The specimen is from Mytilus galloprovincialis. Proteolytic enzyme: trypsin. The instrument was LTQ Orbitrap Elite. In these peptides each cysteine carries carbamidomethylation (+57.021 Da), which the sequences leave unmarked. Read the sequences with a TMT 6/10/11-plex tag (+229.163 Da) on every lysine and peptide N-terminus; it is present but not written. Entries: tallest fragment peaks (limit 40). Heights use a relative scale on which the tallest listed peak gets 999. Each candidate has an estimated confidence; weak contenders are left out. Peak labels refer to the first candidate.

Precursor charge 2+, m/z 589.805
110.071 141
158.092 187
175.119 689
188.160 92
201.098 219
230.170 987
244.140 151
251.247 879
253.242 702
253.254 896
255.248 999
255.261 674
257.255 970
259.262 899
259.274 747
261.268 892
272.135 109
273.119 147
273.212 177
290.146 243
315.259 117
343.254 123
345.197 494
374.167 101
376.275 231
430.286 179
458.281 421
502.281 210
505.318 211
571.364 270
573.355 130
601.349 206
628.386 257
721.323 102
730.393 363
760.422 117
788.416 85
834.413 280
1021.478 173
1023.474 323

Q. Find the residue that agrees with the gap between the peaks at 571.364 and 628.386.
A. Observed 57.022, residue mass 57.021, matched to glycine (G).

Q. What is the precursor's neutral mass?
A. Applying (m/z − 1.00728) × 2 yields 1177.595 Da.

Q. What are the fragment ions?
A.
y1 +R 175.119
y2 +D 290.146
y6 721.323
y7 +L 834.413
b1 +D 345.197
b2 +L 458.281
b3 +L 571.364
b4 +G 628.386
b5 +C 788.416
y1-NH3 158.092
y2-H2O 272.135
y2-NH3 273.119
y3-NH3 374.167
a2 430.286
a5 760.422
whole tag 230.170

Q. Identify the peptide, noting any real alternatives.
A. DLLGCTDR, firm